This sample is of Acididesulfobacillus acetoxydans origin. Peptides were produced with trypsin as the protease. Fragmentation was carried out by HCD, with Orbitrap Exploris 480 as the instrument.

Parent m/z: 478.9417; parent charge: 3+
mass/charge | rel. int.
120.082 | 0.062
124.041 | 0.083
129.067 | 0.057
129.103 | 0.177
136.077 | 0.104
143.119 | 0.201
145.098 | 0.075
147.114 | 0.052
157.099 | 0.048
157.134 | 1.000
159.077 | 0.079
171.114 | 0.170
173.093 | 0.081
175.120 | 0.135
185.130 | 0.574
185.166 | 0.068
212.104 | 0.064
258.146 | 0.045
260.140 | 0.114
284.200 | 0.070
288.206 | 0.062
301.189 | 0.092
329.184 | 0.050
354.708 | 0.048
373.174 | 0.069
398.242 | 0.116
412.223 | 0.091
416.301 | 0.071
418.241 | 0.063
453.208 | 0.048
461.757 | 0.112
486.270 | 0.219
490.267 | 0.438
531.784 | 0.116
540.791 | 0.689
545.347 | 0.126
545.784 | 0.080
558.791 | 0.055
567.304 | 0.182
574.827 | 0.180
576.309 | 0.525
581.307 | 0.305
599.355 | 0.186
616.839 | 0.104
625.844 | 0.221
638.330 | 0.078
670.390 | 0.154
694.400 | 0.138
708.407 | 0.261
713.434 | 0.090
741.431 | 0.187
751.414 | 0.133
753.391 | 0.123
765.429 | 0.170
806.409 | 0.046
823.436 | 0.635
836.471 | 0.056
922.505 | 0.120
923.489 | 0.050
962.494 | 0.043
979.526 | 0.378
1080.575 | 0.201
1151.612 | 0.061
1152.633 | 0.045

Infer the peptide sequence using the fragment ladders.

The 3+ precursor ion, m/z 478.9417, has neutral mass 1433.803 Da.

y ions read from the C-terminal end; the starting point is water plus a proton (19.018):
y1 175.120: +156.102 = R
y2 288.206: +113.086 = L/I
y3 416.301: +128.095 = K
y4 545.347: +129.046 = E
y5 708.407: +163.060 = Y
y6 823.436: +115.029 = D
y7 922.505: +99.069 = V
y8 979.526: +57.021 = G
y9 1080.575: +101.049 = T
y10 1151.612: +71.037 = A
Difference between MH+ and the last y ion: 283.20 = residues left unassigned

b series | from N-terminus | start H+ (1.007):
b2 185.130: +184.123 = a gap that fits A + L/I (order open)
b3 284.200: +99.070 = V

Combined: [184.123]VATGVDYEKLR. These steps give only the mass of each gap. L stands for leucine or isoleucine, which have the same mass.

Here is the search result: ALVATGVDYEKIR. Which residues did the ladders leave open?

184.123 Da is AL, whose residues add up to 184.121.
The whole peptide comes to 1433.788 Da, against 1433.803 measured.

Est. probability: 99%
Marked peaks: a2 (157.13), y9++ (540.79), y6 (823.44), b2 (185.13), y10++ (576.31), y8++ (490.27), y8 (979.53), y5 (708.41), y11++ (625.84), internal-VA-CO (143.12), y9 (1080.58), y10-H2O++ (567.30), internal-GV-CO (129.10), internal-VA (171.11), y1 (175.12), y4 (545.35), y7 (922.51), y9-H2O++ (531.78), y7++ (461.76), immonium Y (136.08), y11-H2O++ (616.84), y6++ (412.22), internal-AT (173.09), internal-TG (159.08), internal-AT-CO (145.10), y3 (416.30), b3 (284.20), internal-TGVD (373.17), y2 (288.21), y10 (1151.61), internal-VATG (329.18), internal-GV (157.10), y5++ (354.71), y6-NH3 (806.41), internal-EK (258.15), y8-NH3 (962.49)
Probable second peptide in the scan: RSLELAAIYDRK, 3+, precursor 478.94. Ions: y1 (147.11), y3 (418.24), b4 (486.27), y4 (581.31), b5 (599.36), b6 (670.39), b7 (741.43), y6 (765.43), y7 (836.47)